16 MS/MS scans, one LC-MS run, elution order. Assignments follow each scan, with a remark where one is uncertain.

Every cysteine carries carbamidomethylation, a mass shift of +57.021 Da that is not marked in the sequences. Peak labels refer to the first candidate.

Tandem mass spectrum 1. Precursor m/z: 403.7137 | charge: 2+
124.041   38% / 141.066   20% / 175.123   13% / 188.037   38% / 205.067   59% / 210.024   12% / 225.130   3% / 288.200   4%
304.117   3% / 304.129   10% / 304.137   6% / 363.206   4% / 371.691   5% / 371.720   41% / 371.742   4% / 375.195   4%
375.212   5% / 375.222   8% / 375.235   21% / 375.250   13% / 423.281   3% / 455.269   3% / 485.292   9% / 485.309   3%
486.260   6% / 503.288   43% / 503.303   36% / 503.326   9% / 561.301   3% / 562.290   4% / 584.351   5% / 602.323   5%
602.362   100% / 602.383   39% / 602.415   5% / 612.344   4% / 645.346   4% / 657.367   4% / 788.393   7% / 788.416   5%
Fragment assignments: 375.235: y3 +TVR | 503.288: y4 +Q | 602.362: y5 +V | 375.195: y6(2+) +M[Oxidation] | 205.067: b2 +GM[Oxidation] | 304.129: b3 +V | 485.292: y4-18 | 486.260: y4-17 | 584.351: y5-18 | 141.066: b2-64
Likeliest peptide: GM[Oxidation]VQTVR
Probability: 0.95
Monoisotopic mass: 805.4116 Da
Explained intensity: 45%
Backbone bonds with an ion: 4 of 6
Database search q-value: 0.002
Measured neutral mass: 805.413 Da

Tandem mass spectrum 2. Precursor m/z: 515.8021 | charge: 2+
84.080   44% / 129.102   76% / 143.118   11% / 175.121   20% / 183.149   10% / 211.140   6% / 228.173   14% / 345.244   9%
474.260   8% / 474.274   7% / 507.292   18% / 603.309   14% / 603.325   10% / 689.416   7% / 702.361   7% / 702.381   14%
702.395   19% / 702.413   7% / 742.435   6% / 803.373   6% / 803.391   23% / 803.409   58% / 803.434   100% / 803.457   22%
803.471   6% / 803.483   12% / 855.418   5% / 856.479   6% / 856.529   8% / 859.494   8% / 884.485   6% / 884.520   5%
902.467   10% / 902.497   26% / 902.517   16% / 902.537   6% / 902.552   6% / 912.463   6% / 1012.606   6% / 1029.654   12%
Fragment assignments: 175.121: y1 +R | 474.274: y4 +EAV | 603.309: y5 +E | 702.381: y6 +V | 803.434: y7 +T | 902.497: y8 +V | 228.173: b2 +KV | 856.479: b8 | 884.485: y8-18 | 211.140: b2-17 | 507.292: precursor-17(2+) | 84.080: imm(K-17)
Likeliest peptide: KVTVEEAVR
Probability: 0.90
Monoisotopic mass: 1029.5819 Da
Explained intensity: 42%
Backbone bonds with an ion: 6 of 8
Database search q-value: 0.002
Measured neutral mass: 1029.590 Da

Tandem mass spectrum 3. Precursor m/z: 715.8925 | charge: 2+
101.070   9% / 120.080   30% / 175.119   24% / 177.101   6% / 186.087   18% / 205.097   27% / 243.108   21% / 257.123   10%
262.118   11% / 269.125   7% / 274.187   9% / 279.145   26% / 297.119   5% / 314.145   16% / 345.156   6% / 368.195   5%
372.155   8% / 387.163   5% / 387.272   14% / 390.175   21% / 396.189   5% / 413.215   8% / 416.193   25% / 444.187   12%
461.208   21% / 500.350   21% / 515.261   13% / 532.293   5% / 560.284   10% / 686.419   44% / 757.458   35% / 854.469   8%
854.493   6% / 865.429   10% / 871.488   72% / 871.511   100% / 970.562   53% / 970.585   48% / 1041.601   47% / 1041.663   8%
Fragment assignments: 175.119: y1 +R | 274.187: y2 +V | 387.272: y3 +L | 500.350: y4 +I | 686.419: y6 +GE | 757.458: y7 +A | 871.511: y8 +N | 970.562: y9 +V | 1041.601: y10 +A | 205.097: b2 +FG | 262.118: b3 +G | 390.175: b4 +Q | 461.208: b5 +A | 560.284: b6 +V | 854.469: y8-17 | 444.187: b5-17 | 177.101: a2 | 186.087: int(GQ) | 243.108: int(GGQ) | 257.123: int(GQA) | 314.145: int(GGQA) | 413.215: int(QAVN) | 101.070: imm(Q) | 120.080: imm(F)
Likeliest peptide: FGGQAVNAGEILVR
Probability: 0.99
Monoisotopic mass: 1429.7678 Da
Explained intensity: 69%
Backbone bonds with an ion: 11 of 13
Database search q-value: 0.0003
Measured neutral mass: 1429.770 Da

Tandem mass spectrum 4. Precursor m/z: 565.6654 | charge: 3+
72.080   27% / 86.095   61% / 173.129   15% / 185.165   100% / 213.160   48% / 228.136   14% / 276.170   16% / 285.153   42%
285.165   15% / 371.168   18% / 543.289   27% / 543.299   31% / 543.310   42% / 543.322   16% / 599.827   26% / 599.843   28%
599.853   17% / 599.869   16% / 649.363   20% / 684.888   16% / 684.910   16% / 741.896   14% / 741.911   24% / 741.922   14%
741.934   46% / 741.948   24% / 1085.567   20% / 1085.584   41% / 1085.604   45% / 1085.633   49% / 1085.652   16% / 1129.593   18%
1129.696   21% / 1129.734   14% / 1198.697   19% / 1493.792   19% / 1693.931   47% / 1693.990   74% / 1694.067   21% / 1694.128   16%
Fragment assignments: 276.170: y2 +TR | 1085.604: y9 | 543.299: y9(2+) | 1198.697: y10 +L | 599.843: y10(2+) | 684.888: y12(2+) +AV | 741.922: y13(2+) +N | 213.160: b2 +VL | 185.165: a2 | 72.080: imm(V) | 86.095: imm(L/I)
Likeliest peptide: VLNAVLPQDVKLETR
Probability: 0.90
Monoisotopic mass: 1693.9727 Da
Explained intensity: 35%
Backbone bonds with an ion: 5 of 14
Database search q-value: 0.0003
Measured neutral mass: 1693.974 Da

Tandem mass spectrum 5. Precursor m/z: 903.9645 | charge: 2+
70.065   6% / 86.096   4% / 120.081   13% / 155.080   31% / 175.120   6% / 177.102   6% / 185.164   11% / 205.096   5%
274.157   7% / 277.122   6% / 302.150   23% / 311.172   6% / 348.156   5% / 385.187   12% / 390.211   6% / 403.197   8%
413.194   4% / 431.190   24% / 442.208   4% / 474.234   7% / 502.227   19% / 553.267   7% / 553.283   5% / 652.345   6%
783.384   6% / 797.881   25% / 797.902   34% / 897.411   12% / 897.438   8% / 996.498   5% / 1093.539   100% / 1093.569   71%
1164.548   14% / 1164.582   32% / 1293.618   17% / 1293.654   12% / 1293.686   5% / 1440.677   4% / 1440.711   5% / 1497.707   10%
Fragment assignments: 175.120: y1 +R | 390.211: y3 +SQ | 553.267: y4 +Y | 652.345: y5 +V | 783.384: y6 +M | 897.438: y7 +N | 996.498: y8 +V | 1093.539: y9 +P | 1164.582: y10 +A | 1293.618: y11 +E | 1440.677: y12 +F | 1497.707: y13 +G | 797.881: y14(2+) +P | 185.164: a2 | 155.080: int(PG) | 177.102: int(GF-28) | 205.096: int(GF) | 302.150: int(PGF) | 311.172: int(PVN) | 348.156: int(FEA) | 431.190: int(PGFE) | 442.208: int(PVNM) | 502.227: int(PGFEA) | 70.065: imm(P) | 86.096: imm(L/I) | 120.081: imm(F)
Likeliest peptide: LVPGFEAPVNMVYSQR
Probability: 0.99
Monoisotopic mass: 1805.9134 Da
Explained intensity: 66%
Backbone bonds with an ion: 13 of 15
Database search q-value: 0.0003
Measured neutral mass: 1805.914 Da

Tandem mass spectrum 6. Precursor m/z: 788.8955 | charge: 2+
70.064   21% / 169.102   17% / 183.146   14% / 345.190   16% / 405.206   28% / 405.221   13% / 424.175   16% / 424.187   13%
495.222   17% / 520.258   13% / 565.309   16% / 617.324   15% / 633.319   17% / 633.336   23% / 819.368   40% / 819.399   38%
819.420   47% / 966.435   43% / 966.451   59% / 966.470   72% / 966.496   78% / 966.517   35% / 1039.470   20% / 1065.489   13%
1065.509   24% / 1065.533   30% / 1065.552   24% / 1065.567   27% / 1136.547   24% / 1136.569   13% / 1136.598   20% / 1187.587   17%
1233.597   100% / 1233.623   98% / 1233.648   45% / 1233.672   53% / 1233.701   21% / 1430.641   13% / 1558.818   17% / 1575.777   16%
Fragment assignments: 405.206: y3 +ETR | 633.319: y5 +LD | 819.399: y6 +W | 966.470: y7 +F | 1065.533: y8 +V | 1136.569: y9 +A | 1233.623: y10 +P | 424.187: b5-17 | 495.222: b6-17 | 70.064: imm(P)
Likeliest peptide: ATGNPAVFWLDETR
Probability: 0.99
Monoisotopic mass: 1575.7682 Da
Explained intensity: 28%
Backbone bonds with an ion: 7 of 13
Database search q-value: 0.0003
Measured neutral mass: 1575.776 Da

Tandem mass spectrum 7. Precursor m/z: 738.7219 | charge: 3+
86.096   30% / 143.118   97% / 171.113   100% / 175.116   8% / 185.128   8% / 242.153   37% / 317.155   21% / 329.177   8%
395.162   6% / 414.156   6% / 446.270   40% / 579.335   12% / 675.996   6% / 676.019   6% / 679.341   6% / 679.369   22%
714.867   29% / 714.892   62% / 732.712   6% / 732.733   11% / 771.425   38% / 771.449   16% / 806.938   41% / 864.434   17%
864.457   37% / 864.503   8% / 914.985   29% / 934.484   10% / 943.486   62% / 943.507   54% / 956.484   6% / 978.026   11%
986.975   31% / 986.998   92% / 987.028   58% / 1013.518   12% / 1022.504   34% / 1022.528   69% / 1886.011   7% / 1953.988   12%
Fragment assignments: 175.116: y1 +R | 446.270: y4 +LAS | 679.369: y13(2+) | 714.892: y14(2+) +A | 771.425: y15(2+) +I | 806.938: y16(2+) +A | 864.457: y17(2+) +D | 914.985: y18(2+) +T | 943.486: y19(2+) +G | 986.998: y20(2+) +S | 1022.528: y21(2+) +A | 171.113: b2 +GL | 242.153: b3 +A | 329.177: b4 +S | 956.484: y9-17 | 934.484: y19-18(2+) | 1013.518: y21-18(2+) | 143.118: a2 | 732.712: precursor-18(3+) | 185.128: int(LA) | 86.096: imm(L/I)
Likeliest peptide: GLASGTDAIAAELAANRADLASR
Probability: 0.99
Monoisotopic mass: 2213.1400 Da
Explained intensity: 70%
Backbone bonds with an ion: 11 of 22
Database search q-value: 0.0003
Measured neutral mass: 2213.144 Da

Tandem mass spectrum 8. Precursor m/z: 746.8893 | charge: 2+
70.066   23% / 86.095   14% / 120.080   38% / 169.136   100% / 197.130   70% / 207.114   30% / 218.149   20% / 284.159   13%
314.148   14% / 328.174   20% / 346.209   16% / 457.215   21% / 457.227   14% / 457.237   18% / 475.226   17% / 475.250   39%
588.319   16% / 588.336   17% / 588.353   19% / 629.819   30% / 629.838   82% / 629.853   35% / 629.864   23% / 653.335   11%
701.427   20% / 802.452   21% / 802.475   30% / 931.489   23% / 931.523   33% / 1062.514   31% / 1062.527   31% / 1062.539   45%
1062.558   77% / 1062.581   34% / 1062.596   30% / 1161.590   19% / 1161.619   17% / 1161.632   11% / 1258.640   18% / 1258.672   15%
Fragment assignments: 218.149: y2 +AK | 346.209: y3 +Q | 475.250: y4 +E | 588.336: y5 +I | 701.427: y6 +L | 802.475: y7 +T | 931.523: y8 +E | 1062.558: y9 +M | 1161.619: y10 +V | 1258.672: y11 +P | 629.838: y11(2+) | 457.237: y4-18 | 314.148: b3-18 | 207.114: a2 | 197.130: int(PV) | 284.159: int(SPV) | 457.215: int(PVME) | 475.226: int(METL) | 70.066: imm(P) | 86.095: imm(L/I) | 120.080: imm(F)
Likeliest peptide: FSPVMETLIEQAK
Probability: 0.99
Monoisotopic mass: 1491.7643 Da
Explained intensity: 54%
Backbone bonds with an ion: 10 of 12
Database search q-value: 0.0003
Measured neutral mass: 1491.764 Da

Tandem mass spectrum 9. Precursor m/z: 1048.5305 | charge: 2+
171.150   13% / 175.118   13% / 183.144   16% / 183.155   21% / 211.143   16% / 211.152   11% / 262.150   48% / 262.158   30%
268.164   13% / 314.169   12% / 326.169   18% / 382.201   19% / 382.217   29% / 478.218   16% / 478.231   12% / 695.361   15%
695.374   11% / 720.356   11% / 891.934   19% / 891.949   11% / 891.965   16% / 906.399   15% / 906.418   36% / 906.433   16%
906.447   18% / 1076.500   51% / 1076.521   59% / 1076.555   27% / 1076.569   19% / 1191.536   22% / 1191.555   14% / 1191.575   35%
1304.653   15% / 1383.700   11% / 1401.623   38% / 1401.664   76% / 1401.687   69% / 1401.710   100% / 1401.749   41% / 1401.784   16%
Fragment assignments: 175.118: y1 +R | 262.150: y2 +S | 478.231: y4 +TD | 720.356: y6 +IE | 906.418: y8 +GE | 1076.521: y10 +GL | 1191.555: y11 +D | 1304.653: y12 +I | 1401.687: y13 +P | 891.949: y17(2+) | 314.169: b3 +VVD | 695.374: b7 | 1383.700: y13-18 | 171.150: a2 | 268.164: int(PLG) | 326.169: int(DPL)
Likeliest peptide: VVDPLGNPIDGLGEIETDSR
Probability: 0.99
Monoisotopic mass: 2095.0433 Da
Explained intensity: 35%
Backbone bonds with an ion: 10 of 19
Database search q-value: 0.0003
Measured neutral mass: 2095.046 Da

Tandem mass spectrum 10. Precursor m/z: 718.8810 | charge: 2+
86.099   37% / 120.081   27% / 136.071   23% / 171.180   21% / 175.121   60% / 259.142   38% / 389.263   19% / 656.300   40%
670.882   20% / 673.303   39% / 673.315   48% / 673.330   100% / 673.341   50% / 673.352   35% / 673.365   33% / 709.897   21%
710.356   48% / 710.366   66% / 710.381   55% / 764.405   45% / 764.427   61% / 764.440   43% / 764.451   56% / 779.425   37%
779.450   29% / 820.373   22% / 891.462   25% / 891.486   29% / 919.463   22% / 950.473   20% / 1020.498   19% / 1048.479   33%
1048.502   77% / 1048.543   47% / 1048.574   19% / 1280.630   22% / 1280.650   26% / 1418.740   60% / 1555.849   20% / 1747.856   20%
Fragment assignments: 175.121: y1 +R | 764.427: y6 | 1280.650: y12 | 673.330: b7 | 919.463: b9 +FV | 1048.502: b10 +E | 259.142: y2-17 | 656.300: b7-17 | 710.366: precursor-17(2+) | 86.099: imm(L/I) | 120.081: imm(F)
Likeliest peptide: RGSSVADFVEITR
Probability: 0.90
Monoisotopic mass: 1435.7419 Da
Explained intensity: 37%
Backbone bonds with an ion: 5 of 12
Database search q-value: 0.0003
Measured neutral mass: 1435.747 Da

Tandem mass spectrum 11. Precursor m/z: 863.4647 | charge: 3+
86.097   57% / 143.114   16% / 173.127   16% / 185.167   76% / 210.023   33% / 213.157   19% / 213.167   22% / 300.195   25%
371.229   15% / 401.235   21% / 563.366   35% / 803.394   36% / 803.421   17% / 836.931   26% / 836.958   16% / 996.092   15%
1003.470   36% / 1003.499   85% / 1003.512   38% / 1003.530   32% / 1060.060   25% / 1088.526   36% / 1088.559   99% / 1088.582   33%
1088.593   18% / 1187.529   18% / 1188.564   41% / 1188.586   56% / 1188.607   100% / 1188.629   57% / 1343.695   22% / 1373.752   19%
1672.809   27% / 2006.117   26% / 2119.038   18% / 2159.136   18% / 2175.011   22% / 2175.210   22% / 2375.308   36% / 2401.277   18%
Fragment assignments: 803.394: y8 | 1672.809: y16 | 836.931: y16(2+) | 1003.499: y19(2+) +GYL | 2119.038: y20 +L | 1060.060: y20(2+) | 1088.559: y21(2+) +G | 1188.607: y23(2+) +SI | 213.157: b2 +IV | 300.195: b3 +S | 185.167: a2 | 371.229: int(SIGL) | 86.097: imm(L/I)
Likeliest peptide: IVSIGLGYLTLDRPTADLSGGEGQR
Probability: 0.90
Monoisotopic mass: 2587.3606 Da
Explained intensity: 45%
Backbone bonds with an ion: 7 of 24
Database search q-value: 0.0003
Measured neutral mass: 2587.372 Da

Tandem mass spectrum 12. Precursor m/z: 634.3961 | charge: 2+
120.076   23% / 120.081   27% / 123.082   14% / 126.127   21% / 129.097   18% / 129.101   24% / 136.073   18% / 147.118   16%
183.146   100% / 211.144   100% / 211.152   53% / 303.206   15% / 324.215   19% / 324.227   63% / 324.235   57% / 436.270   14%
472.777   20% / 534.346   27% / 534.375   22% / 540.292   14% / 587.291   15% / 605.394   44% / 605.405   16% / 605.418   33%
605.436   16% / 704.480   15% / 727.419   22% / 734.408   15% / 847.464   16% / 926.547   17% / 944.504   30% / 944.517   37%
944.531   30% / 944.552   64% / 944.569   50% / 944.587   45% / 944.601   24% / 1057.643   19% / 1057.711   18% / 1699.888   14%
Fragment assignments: 944.552: y10 | 472.777: y10(2+) | 1057.643: y11 +L | 211.144: b2 +LP | 324.227: b3 +L | 926.547: y10-18 | 183.146: a2
Likeliest peptide: LPLLALVATGGSR
Probability: 0.60
Measured neutral mass: 1266.778 Da

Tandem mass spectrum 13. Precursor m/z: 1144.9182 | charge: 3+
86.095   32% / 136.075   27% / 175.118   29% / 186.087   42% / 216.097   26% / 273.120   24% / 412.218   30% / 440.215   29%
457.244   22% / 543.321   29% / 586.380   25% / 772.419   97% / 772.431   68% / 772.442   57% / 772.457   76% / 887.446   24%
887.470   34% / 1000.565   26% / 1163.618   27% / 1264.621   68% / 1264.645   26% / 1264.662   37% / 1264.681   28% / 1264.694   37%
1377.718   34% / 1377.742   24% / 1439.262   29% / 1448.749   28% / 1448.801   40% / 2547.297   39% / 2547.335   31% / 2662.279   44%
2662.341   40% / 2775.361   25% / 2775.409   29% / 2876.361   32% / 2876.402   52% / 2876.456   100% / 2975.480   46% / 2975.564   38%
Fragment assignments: 175.118: y1 +R | 772.431: y7 | 887.470: y8 +D | 1163.618: y10 +YL | 1264.645: y11 +T | 1377.742: y12 +I | 1448.749: y13 +A | 186.087: b2 +AN | 457.244: b5 +TGL | 2975.480: b29 | 440.215: b5-17 | 273.120: int(NTG) | 86.095: imm(L/I) | 136.075: imm(Y)
Likeliest peptide: ANTGLVTLDSGYGNTAAYKSAITYLDGEQGILR
Probability: 0.90
Monoisotopic mass: 3431.7209 Da
Explained intensity: 29%
Backbone bonds with an ion: 10 of 32
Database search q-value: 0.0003
Measured neutral mass: 3431.733 Da

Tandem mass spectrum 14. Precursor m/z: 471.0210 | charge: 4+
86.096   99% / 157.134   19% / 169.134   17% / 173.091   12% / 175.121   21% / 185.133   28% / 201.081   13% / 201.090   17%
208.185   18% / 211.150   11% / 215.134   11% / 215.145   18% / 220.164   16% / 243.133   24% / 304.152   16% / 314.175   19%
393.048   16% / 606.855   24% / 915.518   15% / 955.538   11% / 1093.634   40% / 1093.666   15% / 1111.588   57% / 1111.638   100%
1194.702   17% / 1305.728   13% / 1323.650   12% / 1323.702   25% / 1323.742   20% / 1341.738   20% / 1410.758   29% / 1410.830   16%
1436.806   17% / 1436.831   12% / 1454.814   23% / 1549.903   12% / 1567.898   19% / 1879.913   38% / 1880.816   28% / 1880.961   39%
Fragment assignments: 175.121: y1 +R | 915.518: y7 | 1111.638: y9 +PV | 606.855: y10(2+) +T | 1341.738: y11 +E | 1454.814: y12 +L | 1567.898: y13 +L | 185.133: b2 +IA | 314.175: b3 +E | 1093.634: y9-18 | 1194.702: y10-18 | 1323.702: y11-18 | 1436.806: y12-18 | 1549.903: y13-18 | 157.134: a2 | 201.090: int(AE) | 86.096: imm(L/I)
Likeliest peptide: IAELLETPVIEADRRR
Probability: 0.90
Monoisotopic mass: 1880.0480 Da
Explained intensity: 53%
Backbone bonds with an ion: 8 of 15
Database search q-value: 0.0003
Measured neutral mass: 1880.055 Da

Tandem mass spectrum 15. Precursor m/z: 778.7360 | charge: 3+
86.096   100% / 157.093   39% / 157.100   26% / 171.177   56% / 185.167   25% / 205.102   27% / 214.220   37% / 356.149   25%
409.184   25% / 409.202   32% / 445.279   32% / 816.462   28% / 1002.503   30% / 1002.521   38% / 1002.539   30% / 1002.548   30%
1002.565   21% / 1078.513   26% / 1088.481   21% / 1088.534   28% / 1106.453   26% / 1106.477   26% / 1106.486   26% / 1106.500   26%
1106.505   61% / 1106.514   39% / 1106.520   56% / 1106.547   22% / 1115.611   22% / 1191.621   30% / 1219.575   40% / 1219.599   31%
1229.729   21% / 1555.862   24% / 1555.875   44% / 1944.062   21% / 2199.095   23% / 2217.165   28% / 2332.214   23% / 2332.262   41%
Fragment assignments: 445.279: y5 | 816.462: y9 | 1002.521: y11 +DA | 1115.611: y12 +L | 1106.500: b9 | 1219.575: b10 +L | 1088.481: b9-18 | 205.102: a2 | 1078.513: a9 | 86.096: imm(L/I)
Likeliest peptide: TMTERLMNELLDASNGLGAAVK
Probability: 0.60
Measured neutral mass: 2333.186 Da

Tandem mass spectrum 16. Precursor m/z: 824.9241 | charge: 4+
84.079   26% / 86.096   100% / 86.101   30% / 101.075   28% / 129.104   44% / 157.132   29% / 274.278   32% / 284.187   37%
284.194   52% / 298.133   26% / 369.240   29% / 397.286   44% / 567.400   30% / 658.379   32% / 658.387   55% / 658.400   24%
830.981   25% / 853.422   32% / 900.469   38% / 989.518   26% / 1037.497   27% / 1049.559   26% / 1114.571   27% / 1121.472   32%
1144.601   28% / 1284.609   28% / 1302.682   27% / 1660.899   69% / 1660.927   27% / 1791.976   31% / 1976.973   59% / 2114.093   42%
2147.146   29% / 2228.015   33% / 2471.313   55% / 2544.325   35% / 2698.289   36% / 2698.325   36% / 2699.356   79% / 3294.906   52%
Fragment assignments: 1660.899: y14 | 1791.976: y15 +M | 989.518: y16(2+) +W | 2699.356: y25 | 900.469: y25(3+) | 284.194: b3 +GIL | 397.286: b4 +L | 129.104: y1-18 | 1302.682: b15-17 | 86.096: imm(L/I)
Likeliest peptide: GILLSNPGGPGGEGLWMPMMMKEELPKSVLK
Probability: 0.60
Measured neutral mass: 3295.667 Da

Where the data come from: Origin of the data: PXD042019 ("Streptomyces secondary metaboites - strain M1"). The biological material was derived from Streptomyces globisporus. A Streptomyces globisporus isolate (strain M1) from the rhizosphere of a traditional medicinal plant was characterised as a source of antimicrobial secondary metabolites. Its intracellular proteome from mycelium of a three-day broth culture was profiled by a single label-free shotgun proteomics run. Sample conditions: strain: M1 (rhizosphere isolate); material: mycelium (intracellular proteins); time: 3 days; extract: tryptic/Lys-C peptides of TCA-precipitated protein. The digesting enzyme was trypsin. Instrument used: TripleTOF 5600.